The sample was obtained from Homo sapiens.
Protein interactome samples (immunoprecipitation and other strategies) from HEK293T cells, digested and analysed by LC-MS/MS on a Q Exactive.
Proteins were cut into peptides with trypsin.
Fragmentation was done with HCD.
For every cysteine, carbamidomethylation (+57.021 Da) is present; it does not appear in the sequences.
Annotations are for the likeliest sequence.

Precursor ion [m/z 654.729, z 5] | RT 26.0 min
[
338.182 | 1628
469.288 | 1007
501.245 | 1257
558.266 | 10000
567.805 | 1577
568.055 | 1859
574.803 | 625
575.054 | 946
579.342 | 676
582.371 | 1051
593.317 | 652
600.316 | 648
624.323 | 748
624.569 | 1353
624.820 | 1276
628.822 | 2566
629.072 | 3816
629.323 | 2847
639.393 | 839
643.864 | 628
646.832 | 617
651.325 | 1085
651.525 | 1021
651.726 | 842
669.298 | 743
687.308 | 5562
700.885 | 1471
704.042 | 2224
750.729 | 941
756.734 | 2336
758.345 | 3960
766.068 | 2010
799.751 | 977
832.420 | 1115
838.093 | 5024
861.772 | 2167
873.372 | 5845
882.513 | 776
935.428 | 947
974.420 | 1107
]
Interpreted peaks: y2 +YR (338.18); y3 +Y (501.25); y4 +G (558.27); y5 +E (687.31); y6 +A (758.35); y7 +D (873.37); y8 +T (974.42); y15++ (935.43); b5 (469.29); b6 +I (582.37); b7 +G (639.39); b9 +KD (882.51); b11++ +FK (579.34); b12++ +E (643.86); b13++ +N (700.89); b19+++ (704.04); b20+++ +W (766.07); b21+++ +T (799.75); b22+++ +D (838.09); b23+++ +A (861.77); y5-H2O (669.30); parent-NH3^5 (651.33); parent-NH3^5 13C (651.53); parent-NH3^5 13C2 (651.73)
Suggested sequence: LRAAGIGKDFKENPNLRDNWTDAEGYYR
ID confidence: confident, 99%
Elemental formula: C144H217N43O45
From protein: Serine/threonine-protein kinase PRP4 homolog (PRP4K, Q13523)
Organism: Homo sapiens
Measured neutral mass: 3268.609 Da
Residues whose order the peaks leave open: L1-G5, K8-D9, F10-K11, P14-N19, Y27-R28